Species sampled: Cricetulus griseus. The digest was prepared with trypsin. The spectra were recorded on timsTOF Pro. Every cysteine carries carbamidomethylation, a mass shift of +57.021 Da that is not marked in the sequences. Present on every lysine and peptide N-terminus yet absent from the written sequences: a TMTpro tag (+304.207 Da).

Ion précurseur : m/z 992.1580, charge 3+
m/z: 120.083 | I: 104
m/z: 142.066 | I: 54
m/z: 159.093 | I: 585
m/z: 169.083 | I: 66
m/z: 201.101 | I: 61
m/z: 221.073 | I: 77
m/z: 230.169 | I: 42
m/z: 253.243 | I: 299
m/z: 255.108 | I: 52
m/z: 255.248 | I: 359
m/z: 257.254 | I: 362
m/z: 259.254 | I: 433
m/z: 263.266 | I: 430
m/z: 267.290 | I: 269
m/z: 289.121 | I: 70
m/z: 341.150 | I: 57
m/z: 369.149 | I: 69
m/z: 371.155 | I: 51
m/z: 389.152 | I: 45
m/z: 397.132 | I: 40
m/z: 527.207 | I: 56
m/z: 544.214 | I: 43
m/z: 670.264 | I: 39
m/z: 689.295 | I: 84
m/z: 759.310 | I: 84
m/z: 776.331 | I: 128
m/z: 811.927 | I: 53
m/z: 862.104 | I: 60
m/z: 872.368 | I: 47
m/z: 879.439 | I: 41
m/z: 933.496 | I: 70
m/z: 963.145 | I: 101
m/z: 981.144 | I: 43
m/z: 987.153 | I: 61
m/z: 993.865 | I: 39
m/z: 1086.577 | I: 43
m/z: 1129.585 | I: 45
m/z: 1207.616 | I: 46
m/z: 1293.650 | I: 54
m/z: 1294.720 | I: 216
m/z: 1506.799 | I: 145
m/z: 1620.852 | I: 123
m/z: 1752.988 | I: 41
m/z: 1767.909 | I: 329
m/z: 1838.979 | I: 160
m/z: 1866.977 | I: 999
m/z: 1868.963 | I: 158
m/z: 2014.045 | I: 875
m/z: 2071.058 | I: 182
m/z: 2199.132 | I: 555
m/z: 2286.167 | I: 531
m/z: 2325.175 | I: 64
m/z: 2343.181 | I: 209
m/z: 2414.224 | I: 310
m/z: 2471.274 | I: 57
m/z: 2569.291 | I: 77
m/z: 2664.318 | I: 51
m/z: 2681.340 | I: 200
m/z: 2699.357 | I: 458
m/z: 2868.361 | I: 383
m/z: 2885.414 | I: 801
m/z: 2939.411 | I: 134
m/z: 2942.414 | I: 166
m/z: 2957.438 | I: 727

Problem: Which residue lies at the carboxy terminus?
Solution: It is alanine (A).

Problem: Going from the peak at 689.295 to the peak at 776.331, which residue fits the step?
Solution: A difference of 87.036 is observed; it matches serine (S), residue mass 87.032.

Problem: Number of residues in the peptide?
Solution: 25 residues long.

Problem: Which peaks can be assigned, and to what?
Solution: imm F (120.083); imm W (159.093); y5-NH3+ (544.214); y7+ (689.295); y8-NH3+ (759.310); y8+ (776.331); b20++ (1207.616); b9+ (1294.720); b11+ (1506.799); b12+ (1620.852); b13+ (1767.909); a14+ (1838.979); b14+ (1866.977); b15+ (2014.045); b16+ (2071.058); b17+ (2199.132); b18+ (2286.167); b19-H2O+ (2325.175); b19+ (2343.181); b20+ (2414.224); b21+ (2471.274); b23-H2O+ (2681.340); b23+ (2699.357); b24-NH3+ (2868.361); b24+ (2885.414)

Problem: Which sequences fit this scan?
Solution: SGPFGQIFRPDNFVFGQSGAGNNWA [secure, 99%]